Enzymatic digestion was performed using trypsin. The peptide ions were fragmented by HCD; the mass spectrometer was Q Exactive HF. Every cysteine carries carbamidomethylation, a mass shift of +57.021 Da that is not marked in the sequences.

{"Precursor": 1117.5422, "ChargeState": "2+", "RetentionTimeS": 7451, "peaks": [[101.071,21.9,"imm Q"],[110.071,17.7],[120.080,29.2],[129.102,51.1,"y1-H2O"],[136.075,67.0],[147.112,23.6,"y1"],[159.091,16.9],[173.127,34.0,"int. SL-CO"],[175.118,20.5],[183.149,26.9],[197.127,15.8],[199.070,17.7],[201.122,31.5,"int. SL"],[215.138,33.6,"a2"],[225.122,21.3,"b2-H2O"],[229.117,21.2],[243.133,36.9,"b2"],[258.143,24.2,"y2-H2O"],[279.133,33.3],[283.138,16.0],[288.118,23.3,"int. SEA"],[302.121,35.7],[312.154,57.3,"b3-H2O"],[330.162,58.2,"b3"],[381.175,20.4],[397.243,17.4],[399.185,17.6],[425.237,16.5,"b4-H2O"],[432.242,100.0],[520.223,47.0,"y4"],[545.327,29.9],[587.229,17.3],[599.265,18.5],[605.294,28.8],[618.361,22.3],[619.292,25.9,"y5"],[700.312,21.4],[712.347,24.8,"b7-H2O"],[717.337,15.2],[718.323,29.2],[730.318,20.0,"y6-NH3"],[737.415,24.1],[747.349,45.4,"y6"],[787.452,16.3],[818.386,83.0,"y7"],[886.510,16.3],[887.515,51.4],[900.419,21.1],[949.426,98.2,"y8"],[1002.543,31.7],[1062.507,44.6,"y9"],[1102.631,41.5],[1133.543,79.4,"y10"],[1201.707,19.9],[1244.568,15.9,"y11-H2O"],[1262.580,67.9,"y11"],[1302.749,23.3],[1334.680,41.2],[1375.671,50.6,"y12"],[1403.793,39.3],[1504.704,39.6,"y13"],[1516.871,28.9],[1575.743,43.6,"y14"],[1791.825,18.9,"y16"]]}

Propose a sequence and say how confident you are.
LESLSEAELEALMAQVDEEK
How sure: secure
Close rivals: nothing close

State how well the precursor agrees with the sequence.
The mass error is +1.2 ppm, as the calculated m/z is 1117.5409.

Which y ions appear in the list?
y1, y4, y5, y6, y7, y8, y9, y10, y11, y12, y13, y14 and y16.

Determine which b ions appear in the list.
b2 and b3.